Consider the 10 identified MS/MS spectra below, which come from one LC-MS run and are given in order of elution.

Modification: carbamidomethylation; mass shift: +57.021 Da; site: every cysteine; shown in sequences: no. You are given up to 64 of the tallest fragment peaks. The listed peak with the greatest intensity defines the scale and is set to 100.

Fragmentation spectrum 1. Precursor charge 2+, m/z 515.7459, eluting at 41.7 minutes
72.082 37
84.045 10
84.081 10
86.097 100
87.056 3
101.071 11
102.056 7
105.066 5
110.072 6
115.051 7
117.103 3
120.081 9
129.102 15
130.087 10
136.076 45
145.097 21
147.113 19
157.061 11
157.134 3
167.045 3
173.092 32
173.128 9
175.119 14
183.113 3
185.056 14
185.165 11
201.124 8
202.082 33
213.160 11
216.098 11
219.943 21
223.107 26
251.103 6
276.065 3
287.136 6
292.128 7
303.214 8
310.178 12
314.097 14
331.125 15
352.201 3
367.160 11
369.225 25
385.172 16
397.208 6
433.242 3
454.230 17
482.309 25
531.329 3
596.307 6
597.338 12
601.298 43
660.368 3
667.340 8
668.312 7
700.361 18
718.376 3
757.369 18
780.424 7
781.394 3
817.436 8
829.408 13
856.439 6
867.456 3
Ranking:
- SNEVFGSYK (confidence 99%)
Fragment assignments:
72.082 37 immonium V
84.045 10 immonium E-H2O
84.081 10 immonium K-NH3
86.097 100 none
87.056 3 immonium N
101.071 11 none
102.056 7 immonium E
105.066 5 none
110.072 6 none
115.051 7 none
117.103 3 none
120.081 9 immonium F
129.102 15 y(1)-H2O+
130.087 10 y(1)-NH3+
136.076 45 immonium Y
145.097 21 none
147.113 19 y(1)+
157.061 11 none
157.134 3 none
167.045 3 none
173.092 32 none
173.128 9 none
175.119 14 none
183.113 3 none
185.056 14 b(2)-NH3+
185.165 11 none
201.124 8 none
202.082 33 b(2)+
213.160 11 none
216.098 11 none
219.943 21 none
223.107 26 none
251.103 6 none
276.065 3 none
287.136 6 none
292.128 7 FGS internal
303.214 8 none
310.178 12 y(2)+
314.097 14 b(3)-NH3+
331.125 15 b(3)+
352.201 3 none
367.160 11 none
369.225 25 none
385.172 16 none
397.208 6 y(3)+
433.242 3 none
454.230 17 y(4)+
482.309 25 none
531.329 3 none
596.307 6 none
597.338 12 none
601.298 43 y(5)+
660.368 3 none
667.340 8 none
668.312 7 none
700.361 18 y(6)+
718.376 3 none
757.369 18 none
780.424 7 none
781.394 3 none
817.436 8 none
829.408 13 y(7)+
856.439 6 none
867.456 3 none
Probable second peptide in the scan: TAVCDIPPR, 2+, precursor 514.76. Ions: b(2)+ 173.092, y(1)+ 175.119, y(3)+ 369.225, y(4)+ 482.309, y(5)+ 597.338, y(6)+ 757.369, y(7)+ 856.439

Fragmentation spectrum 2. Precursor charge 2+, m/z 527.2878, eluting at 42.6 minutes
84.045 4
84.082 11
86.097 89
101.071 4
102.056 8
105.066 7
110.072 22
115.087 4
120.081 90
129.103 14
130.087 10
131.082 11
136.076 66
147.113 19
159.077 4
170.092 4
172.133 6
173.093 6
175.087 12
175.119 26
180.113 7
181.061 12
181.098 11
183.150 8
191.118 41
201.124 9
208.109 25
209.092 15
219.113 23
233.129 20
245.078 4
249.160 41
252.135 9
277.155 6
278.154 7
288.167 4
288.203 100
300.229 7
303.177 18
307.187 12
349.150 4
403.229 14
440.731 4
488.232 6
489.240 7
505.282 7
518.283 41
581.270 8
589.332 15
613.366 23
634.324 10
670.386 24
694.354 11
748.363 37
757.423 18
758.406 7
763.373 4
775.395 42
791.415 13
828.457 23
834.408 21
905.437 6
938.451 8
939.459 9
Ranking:
- QPASGPIDLR (confidence 99%)
Fragment assignments:
84.045 4 immonium Q-NH3
84.082 11 none
86.097 89 immonium L/I
101.071 4 a(1)+
102.056 8 none
105.066 7 none
110.072 22 none
115.087 4 none
120.081 90 none
129.103 14 none
130.087 10 none
131.082 11 none
136.076 66 none
147.113 19 none
159.077 4 none
170.092 4 none
172.133 6 none
173.093 6 none
175.087 12 none
175.119 26 y(1)+
180.113 7 none
181.061 12 none
181.098 11 none
183.150 8 none
191.118 41 none
201.124 9 none
208.109 25 b(2)-H2O+
209.092 15 b(2)-NH3+
219.113 23 none
233.129 20 none
245.078 4 none
249.160 41 none
252.135 9 none
277.155 6 none
278.154 7 none
288.167 4 none
288.203 100 y(2)+
300.229 7 none
303.177 18 none
307.187 12 y(5)++
349.150 4 none
403.229 14 y(3)+
440.731 4 none
488.232 6 none
489.240 7 none
505.282 7 none
518.283 41 p-H2O++
581.270 8 none
589.332 15 none
613.366 23 y(5)+
634.324 10 b(7)-NH3+
670.386 24 y(6)+
694.354 11 none
748.363 37 b(8)-H2O+
757.423 18 y(7)+
758.406 7 none
763.373 4 none
775.395 42 none
791.415 13 none
828.457 23 y(8)+
834.408 21 none
905.437 6 none
938.451 8 none
939.459 9 none

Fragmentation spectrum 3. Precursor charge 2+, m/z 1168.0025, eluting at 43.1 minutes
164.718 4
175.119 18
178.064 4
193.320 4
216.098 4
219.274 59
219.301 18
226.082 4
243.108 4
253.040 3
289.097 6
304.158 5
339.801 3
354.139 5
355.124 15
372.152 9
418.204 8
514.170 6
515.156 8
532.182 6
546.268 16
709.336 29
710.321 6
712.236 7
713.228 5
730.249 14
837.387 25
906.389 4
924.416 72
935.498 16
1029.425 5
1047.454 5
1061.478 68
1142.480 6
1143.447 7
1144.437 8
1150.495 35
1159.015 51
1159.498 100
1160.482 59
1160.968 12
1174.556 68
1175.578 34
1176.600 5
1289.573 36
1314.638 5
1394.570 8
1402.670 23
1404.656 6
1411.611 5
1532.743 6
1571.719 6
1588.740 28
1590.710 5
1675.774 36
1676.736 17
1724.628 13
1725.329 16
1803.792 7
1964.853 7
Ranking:
- QNECQSGELDLHSQYQNER (confidence 99%)
Fragment assignments:
164.718 4 none
175.119 18 y(1)+
178.064 4 none
193.320 4 none
216.098 4 QS internal
219.274 59 none
219.301 18 none
226.082 4 b(2)-NH3+
243.108 4 b(2)+
253.040 3 none
289.097 6 CQ internal
304.158 5 y(2)+
339.801 3 none
354.139 5 b(3)-H2O+
355.124 15 b(3)-NH3+
372.152 9 b(3)+
418.204 8 y(3)+
514.170 6 b(4)-H2O+
515.156 8 b(4)-NH3+
532.182 6 b(4)+
546.268 16 y(4)+
709.336 29 y(5)+
710.321 6 none
712.236 7 none
713.228 5 none
730.249 14 b(6)-NH3+
837.387 25 y(6)+
906.389 4 none
924.416 72 y(7)+
935.498 16 none
1029.425 5 none
1047.454 5 none
1061.478 68 y(8)+
1142.480 6 none
1143.447 7 b(10)-H2O+
1144.437 8 b(10)-NH3+
1150.495 35 none
1159.015 51 p-H2O++
1159.498 100 p-NH3++
1160.482 59 none
1160.968 12 none
1174.556 68 y(9)+
1175.578 34 none
1176.600 5 none
1289.573 36 y(10)+
1314.638 5 none
1394.570 8 b(12)-NH3+
1402.670 23 y(11)+
1404.656 6 none
1411.611 5 b(12)+
1532.743 6 none
1571.719 6 y(13)-NH3+
1588.740 28 y(13)+
1590.710 5 none
1675.774 36 y(14)+
1676.736 17 none
1724.628 13 none
1725.329 16 none
1803.792 7 none
1964.853 7 none

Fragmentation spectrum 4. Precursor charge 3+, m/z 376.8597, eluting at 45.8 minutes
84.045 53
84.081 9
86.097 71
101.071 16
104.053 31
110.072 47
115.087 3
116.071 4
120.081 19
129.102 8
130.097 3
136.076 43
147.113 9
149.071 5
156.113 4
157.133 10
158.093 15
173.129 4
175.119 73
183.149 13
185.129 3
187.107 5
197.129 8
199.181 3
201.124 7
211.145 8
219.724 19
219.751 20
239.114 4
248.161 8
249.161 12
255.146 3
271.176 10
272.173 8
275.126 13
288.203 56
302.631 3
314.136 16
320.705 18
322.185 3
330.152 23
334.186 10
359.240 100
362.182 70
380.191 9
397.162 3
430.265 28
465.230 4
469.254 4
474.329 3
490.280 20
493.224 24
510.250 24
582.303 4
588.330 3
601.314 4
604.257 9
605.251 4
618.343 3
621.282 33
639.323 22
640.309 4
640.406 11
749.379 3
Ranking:
- EIHMQMALR (confidence 99%)
Fragment assignments:
84.045 53 immonium E-H2O
84.081 9 none
86.097 71 immonium L/I
101.071 16 immonium Q
104.053 31 immonium M
110.072 47 immonium H
115.087 3 none
116.071 4 none
120.081 19 none
129.102 8 none
130.097 3 none
136.076 43 none
147.113 9 none
149.071 5 none
156.113 4 none
157.133 10 AL-CO internal
158.093 15 y(1)-NH3+
173.129 4 none
175.119 73 y(1)+
183.149 13 none
185.129 3 AL internal
187.107 5 none
197.129 8 none
199.181 3 none
201.124 7 none
211.145 8 none
219.724 19 none
219.751 20 none
239.114 4 none
248.161 8 none
249.161 12 none
255.146 3 none
271.176 10 y(2)-NH3+
272.173 8 none
275.126 13 none
288.203 56 y(2)+
302.631 3 none
314.136 16 none
320.705 18 none
322.185 3 none
330.152 23 none
334.186 10 none
359.240 100 y(3)+
362.182 70 b(3)-H2O+
380.191 9 b(3)+
397.162 3 HMQ internal
430.265 28 none
465.230 4 none
469.254 4 none
474.329 3 none
490.280 20 y(4)+
493.224 24 b(4)-H2O+
510.250 24 IHMQ internal
582.303 4 none
588.330 3 none
601.314 4 y(5)-NH3+
604.257 9 none
605.251 4 none
618.343 3 y(5)+
621.282 33 b(5)-H2O+
639.323 22 none
640.309 4 none
640.406 11 none
749.379 3 y(6)+

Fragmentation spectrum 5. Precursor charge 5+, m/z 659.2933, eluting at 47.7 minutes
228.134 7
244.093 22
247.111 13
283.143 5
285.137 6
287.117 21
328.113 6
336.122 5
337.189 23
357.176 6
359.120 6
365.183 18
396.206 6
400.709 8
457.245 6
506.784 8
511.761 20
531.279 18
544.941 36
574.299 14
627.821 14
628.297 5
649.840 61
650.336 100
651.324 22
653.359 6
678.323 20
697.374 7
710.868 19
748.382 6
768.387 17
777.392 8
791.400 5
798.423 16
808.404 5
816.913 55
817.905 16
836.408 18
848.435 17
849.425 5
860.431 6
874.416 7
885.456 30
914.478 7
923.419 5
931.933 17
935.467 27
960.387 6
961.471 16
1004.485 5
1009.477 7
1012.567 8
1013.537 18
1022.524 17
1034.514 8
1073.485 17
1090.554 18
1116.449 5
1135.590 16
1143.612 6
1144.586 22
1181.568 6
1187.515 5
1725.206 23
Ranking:
- GDYLTHEDQGADGADDPDDAVLHSTTGHQVR (confidence 90%)
Fragment assignments:
228.134 7 none
244.093 22 GAD internal
247.111 13 none
283.143 5 none
285.137 6 none
287.117 21 none
328.113 6 DDP internal
336.122 5 b(3)+
337.189 23 none
357.176 6 none
359.120 6 DGAD internal
365.183 18 none
396.206 6 none
400.709 8 none
457.245 6 none
506.784 8 none
511.761 20 y(9)++
531.279 18 none
544.941 36 y(15)+++
574.299 14 none
627.821 14 none
628.297 5 none
649.840 61 none
650.336 100 none
651.324 22 none
653.359 6 y(12)++
678.323 20 none
697.374 7 y(6)+
710.868 19 y(13)++
748.382 6 none
768.387 17 y(14)++
777.392 8 none
791.400 5 none
798.423 16 y(7)+
808.404 5 y(15)-NH3++
816.913 55 y(15)++
817.905 16 none
836.408 18 none
848.435 17 none
849.425 5 none
860.431 6 none
874.416 7 y(16)++
885.456 30 y(8)+
914.478 7 none
923.419 5 y(17)-NH3++
931.933 17 y(17)++
935.467 27 none
960.387 6 none
961.471 16 none
1004.485 5 y(9)-H2O+
1009.477 7 none
1012.567 8 none
1013.537 18 none
1022.524 17 y(9)+
1034.514 8 none
1073.485 17 none
1090.554 18 none
1116.449 5 b(10)+
1135.590 16 y(10)+
1143.612 6 none
1144.586 22 none
1181.568 6 none
1187.515 5 b(11)+
1725.206 23 none

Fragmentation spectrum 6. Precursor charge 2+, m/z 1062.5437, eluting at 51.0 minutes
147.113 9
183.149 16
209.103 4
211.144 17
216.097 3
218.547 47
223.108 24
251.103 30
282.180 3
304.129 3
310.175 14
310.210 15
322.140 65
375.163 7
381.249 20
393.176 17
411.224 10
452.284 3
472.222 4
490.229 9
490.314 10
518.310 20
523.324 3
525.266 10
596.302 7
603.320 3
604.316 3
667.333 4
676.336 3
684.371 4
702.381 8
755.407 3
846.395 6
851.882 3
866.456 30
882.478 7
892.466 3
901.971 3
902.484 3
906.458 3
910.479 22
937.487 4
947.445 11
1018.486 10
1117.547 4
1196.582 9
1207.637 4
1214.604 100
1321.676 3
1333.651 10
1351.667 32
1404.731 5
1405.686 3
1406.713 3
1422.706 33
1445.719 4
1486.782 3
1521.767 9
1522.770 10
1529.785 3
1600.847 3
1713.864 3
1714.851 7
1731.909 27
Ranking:
- SYAAPIVAHPVATSYANTYK (confidence 99%)
Fragment assignments:
147.113 9 y(1)+
183.149 16 PI-CO internal
209.103 4 AH internal
211.144 17 PI internal
216.097 3 NT internal
218.547 47 none
223.108 24 a(2)+
251.103 30 b(2)+
282.180 3 API internal
304.129 3 b(3)-H2O+
310.175 14 y(2)+
310.210 15 PIV internal
322.140 65 b(3)+
375.163 7 b(4)-H2O+
381.249 20 APIV internal
393.176 17 b(4)+
411.224 10 y(3)+
452.284 3 none
472.222 4 b(5)-H2O+
490.229 9 b(5)+
490.314 10 none
518.310 20 PIVAH internal
523.324 3 none
525.266 10 y(4)+
596.302 7 y(5)+
603.320 3 b(6)+
604.316 3 none
667.333 4 y(12)-H2O++
676.336 3 y(12)++
684.371 4 b(7)-H2O+
702.381 8 b(7)+
755.407 3 b(8)-H2O+
846.395 6 y(7)+
851.882 3 none
866.456 30 y(16)++
882.478 7 a(9)+
892.466 3 b(9)-H2O+
901.971 3 y(17)++
902.484 3 none
906.458 3 none
910.479 22 b(9)+
937.487 4 y(18)++
947.445 11 y(8)+
1018.486 10 y(9)+
1117.547 4 y(10)+
1196.582 9 y(11)-H2O+
1207.637 4 none
1214.604 100 y(11)+
1321.676 3 none
1333.651 10 y(12)-H2O+
1351.667 32 y(12)+
1404.731 5 none
1405.686 3 y(13)-NH3+
1406.713 3 none
1422.706 33 y(13)+
1445.719 4 none
1486.782 3 none
1521.767 9 y(14)+
1522.770 10 y(14)+ iso1
1529.785 3 none
1600.847 3 none
1713.864 3 b(17)+
1714.851 7 none
1731.909 27 y(16)+

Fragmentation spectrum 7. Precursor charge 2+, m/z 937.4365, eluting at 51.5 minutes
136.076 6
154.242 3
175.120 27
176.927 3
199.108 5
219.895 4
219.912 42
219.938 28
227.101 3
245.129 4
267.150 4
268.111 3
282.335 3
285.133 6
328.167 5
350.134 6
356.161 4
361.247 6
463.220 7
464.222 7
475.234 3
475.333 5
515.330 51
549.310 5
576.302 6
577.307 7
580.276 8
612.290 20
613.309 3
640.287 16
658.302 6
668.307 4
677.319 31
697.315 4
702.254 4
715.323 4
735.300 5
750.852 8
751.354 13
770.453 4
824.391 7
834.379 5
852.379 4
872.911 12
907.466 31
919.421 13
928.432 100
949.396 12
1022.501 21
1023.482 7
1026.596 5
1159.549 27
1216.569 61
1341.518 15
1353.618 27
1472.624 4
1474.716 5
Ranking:
- EPFFHGHDNYDQLVR (confidence 99%)
Fragment assignments:
136.076 6 immonium Y
154.242 3 none
175.120 27 y(1)+
176.927 3 none
199.108 5 a(2)+
219.895 4 none
219.912 42 none
219.938 28 none
227.101 3 b(2)+
245.129 4 PF internal
267.150 4 none
268.111 3 none
282.335 3 none
285.133 6 FH internal
328.167 5 none
350.134 6 none
356.161 4 b(3)-H2O+
361.247 6 none
463.220 7 none
464.222 7 none
475.234 3 none
475.333 5 none
515.330 51 y(4)+
549.310 5 none
576.302 6 none
577.307 7 none
580.276 8 y(9)++
612.290 20 none
613.309 3 none
640.287 16 b(5)-H2O+
658.302 6 b(5)+
668.307 4 y(11)-H2O++
677.319 31 y(11)++
697.315 4 b(6)-H2O+
702.254 4 none
715.323 4 b(6)+
735.300 5 b(12)-H2O++
750.852 8 y(12)++
751.354 13 y(12)++ iso1
770.453 4 none
824.391 7 y(13)++
834.379 5 b(7)-H2O+
852.379 4 b(7)+
872.911 12 y(14)++
907.466 31 y(7)+
919.421 13 none
928.432 100 p-H2O++
949.396 12 b(8)-H2O+
1022.501 21 y(8)+
1023.482 7 none
1026.596 5 none
1159.549 27 y(9)+
1216.569 61 y(10)+
1341.518 15 b(11)-H2O+
1353.618 27 y(11)+
1472.624 4 none
1474.716 5 none

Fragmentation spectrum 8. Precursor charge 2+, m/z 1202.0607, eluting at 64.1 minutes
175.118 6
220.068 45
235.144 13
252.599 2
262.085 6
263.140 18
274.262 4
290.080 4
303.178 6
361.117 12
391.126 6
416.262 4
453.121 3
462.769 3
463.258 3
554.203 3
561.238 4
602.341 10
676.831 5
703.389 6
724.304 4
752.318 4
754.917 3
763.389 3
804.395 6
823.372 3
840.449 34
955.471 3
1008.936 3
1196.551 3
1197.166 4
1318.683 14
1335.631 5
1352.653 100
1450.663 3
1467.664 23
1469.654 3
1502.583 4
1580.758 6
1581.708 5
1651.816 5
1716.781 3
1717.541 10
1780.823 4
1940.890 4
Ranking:
- VYVTCEAIDPNWDHTWIQR (confidence 99%)
Fragment assignments:
175.118 6 y(1)+
220.068 45 none
235.144 13 a(2)+
252.599 2 none
262.085 6 TC internal
263.140 18 b(2)+
274.262 4 none
290.080 4 CE internal
303.178 6 y(2)+
361.117 12 CEA internal
391.126 6 TCE internal
416.262 4 y(3)+
453.121 3 none
462.769 3 none
463.258 3 b(4)+
554.203 3 none
561.238 4 none
602.341 10 y(4)+
676.831 5 y(10)++
703.389 6 y(5)+
724.304 4 none
752.318 4 b(6)+
754.917 3 none
763.389 3 none
804.395 6 none
823.372 3 b(7)+
840.449 34 y(6)+
955.471 3 y(7)+
1008.936 3 none
1196.551 3 none
1197.166 4 none
1318.683 14 none
1335.631 5 y(10)-NH3+
1352.653 100 y(10)+
1450.663 3 y(11)-NH3+
1467.664 23 y(11)+
1469.654 3 none
1502.583 4 none
1580.758 6 y(12)+
1581.708 5 none
1651.816 5 y(13)+
1716.781 3 none
1717.541 10 none
1780.823 4 y(14)+
1940.890 4 y(15)+

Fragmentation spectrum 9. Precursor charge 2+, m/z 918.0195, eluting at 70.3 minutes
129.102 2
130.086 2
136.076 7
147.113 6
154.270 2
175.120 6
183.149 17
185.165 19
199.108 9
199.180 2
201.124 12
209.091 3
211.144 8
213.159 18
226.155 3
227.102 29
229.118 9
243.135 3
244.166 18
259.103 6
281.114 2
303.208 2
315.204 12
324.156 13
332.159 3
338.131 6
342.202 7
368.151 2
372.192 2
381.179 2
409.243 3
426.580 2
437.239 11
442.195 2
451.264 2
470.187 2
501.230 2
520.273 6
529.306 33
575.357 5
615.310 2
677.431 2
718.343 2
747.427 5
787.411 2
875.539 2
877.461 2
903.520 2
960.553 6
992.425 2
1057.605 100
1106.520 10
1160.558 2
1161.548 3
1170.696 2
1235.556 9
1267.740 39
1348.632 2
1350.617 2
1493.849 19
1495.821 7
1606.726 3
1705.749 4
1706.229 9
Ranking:
- VIEPEPIPGPEIIYLR (confidence 99%)
Fragment assignments:
129.102 2 none
130.086 2 none
136.076 7 immonium Y
147.113 6 none
154.270 2 none
175.120 6 y(1)+
183.149 17 PI-CO internal
185.165 19 a(2)+
199.108 9 EP-CO internal
199.180 2 none
201.124 12 none
209.091 3 EP-H2O internal
211.144 8 PI internal
213.159 18 b(2)+
226.155 3 none
227.102 29 EP internal
229.118 9 none
243.135 3 IE internal
244.166 18 none
259.103 6 none
281.114 2 none
303.208 2 none
315.204 12 none
324.156 13 PEP internal
332.159 3 none
338.131 6 none
342.202 7 b(3)+
368.151 2 none
372.192 2 none
381.179 2 PGPE internal
409.243 3 none
426.580 2 none
437.239 11 PEPI internal
442.195 2 none
451.264 2 y(3)+
470.187 2 none
501.230 2 none
520.273 6 none
529.306 33 y(9)++
575.357 5 none
615.310 2 none
677.431 2 y(5)+
718.343 2 none
747.427 5 y(13)++
787.411 2 none
875.539 2 none
877.461 2 none
903.520 2 y(7)+
960.553 6 y(8)+
992.425 2 none
1057.605 100 y(9)+
1106.520 10 none
1160.558 2 none
1161.548 3 none
1170.696 2 y(10)+
1235.556 9 none
1267.740 39 y(11)+
1348.632 2 none
1350.617 2 none
1493.849 19 y(13)+
1495.821 7 none
1606.726 3 none
1705.749 4 none
1706.229 9 none

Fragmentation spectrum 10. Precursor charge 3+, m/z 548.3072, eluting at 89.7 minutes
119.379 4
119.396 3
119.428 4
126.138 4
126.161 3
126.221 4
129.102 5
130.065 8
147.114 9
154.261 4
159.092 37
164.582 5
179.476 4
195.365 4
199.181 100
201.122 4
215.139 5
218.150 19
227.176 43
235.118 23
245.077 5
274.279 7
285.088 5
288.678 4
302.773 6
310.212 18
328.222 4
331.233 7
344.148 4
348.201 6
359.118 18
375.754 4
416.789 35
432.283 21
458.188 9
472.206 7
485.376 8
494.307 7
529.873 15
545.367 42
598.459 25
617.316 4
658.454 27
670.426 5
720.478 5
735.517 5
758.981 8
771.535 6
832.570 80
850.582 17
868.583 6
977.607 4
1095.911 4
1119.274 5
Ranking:
- INDEVWDLLLTLAK (confidence 99%)
Fragment assignments:
119.379 4 none
119.396 3 none
119.428 4 none
126.138 4 none
126.161 3 none
126.221 4 none
129.102 5 y(1)-H2O+
130.065 8 none
147.114 9 y(1)+
154.261 4 none
159.092 37 immonium W
164.582 5 none
179.476 4 none
195.365 4 none
199.181 100 none
201.122 4 y(2)-NH3+
215.139 5 none
218.150 19 y(2)+
227.176 43 none
235.118 23 none
245.077 5 none
274.279 7 none
285.088 5 none
288.678 4 none
302.773 6 none
310.212 18 LLT-H2O internal
328.222 4 LLT internal
331.233 7 y(3)+
344.148 4 DEV internal
348.201 6 none
359.118 18 NDE internal
375.754 4 none
416.789 35 none
432.283 21 y(4)+
458.188 9 NDEV internal
472.206 7 b(4)+
485.376 8 none
494.307 7 none
529.873 15 none
545.367 42 y(5)+
598.459 25 none
617.316 4 none
658.454 27 y(6)+
670.426 5 none
720.478 5 none
735.517 5 none
758.981 8 none
771.535 6 y(7)+
832.570 80 none
850.582 17 none
868.583 6 none
977.607 4 none
1095.911 4 none
1119.274 5 none

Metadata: Material from Drosophila melanogaster was analysed. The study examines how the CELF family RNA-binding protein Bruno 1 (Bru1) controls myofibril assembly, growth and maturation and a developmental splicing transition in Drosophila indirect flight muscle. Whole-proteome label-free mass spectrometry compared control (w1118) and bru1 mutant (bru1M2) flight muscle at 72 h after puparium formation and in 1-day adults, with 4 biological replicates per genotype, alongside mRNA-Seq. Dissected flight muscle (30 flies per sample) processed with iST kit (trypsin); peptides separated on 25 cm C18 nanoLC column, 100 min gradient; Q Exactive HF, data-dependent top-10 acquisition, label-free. The sample: material: flight muscle. The proteins underwent trypsin digestion. Mass spectrometer: Q Exactive HF. Fragmentation method: HCD.